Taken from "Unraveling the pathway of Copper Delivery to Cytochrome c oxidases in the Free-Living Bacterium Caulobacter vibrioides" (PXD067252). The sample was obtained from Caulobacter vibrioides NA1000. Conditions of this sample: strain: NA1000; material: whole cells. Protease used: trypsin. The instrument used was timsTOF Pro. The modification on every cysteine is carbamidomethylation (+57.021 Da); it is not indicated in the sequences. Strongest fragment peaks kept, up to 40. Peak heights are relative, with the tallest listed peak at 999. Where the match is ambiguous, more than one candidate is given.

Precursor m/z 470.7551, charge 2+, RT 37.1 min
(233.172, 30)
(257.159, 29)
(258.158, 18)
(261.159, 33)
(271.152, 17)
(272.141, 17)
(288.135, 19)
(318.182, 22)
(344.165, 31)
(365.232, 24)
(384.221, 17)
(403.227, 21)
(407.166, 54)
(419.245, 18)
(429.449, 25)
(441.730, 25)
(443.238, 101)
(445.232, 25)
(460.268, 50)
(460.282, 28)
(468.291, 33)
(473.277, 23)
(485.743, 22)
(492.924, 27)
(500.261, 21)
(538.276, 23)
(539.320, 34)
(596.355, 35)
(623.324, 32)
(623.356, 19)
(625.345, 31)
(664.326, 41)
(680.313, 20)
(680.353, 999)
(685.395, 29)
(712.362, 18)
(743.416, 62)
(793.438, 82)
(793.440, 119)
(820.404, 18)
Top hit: FIGYWVR, probability 99%
Precursor mass error: -1.1 ppm
Bonds covered: 4 of 6
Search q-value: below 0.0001
Protein: Methyl-accepting chemotaxis protein (CCNA_02935, A0A0H3CDH1)
Neutral mass: 939.496 Da
Fragment annotation:
680.353	y5
443.238	y3-NH3
793.438	y6
460.268	y3
261.159	b2
257.159	y2-NH3
318.182	b3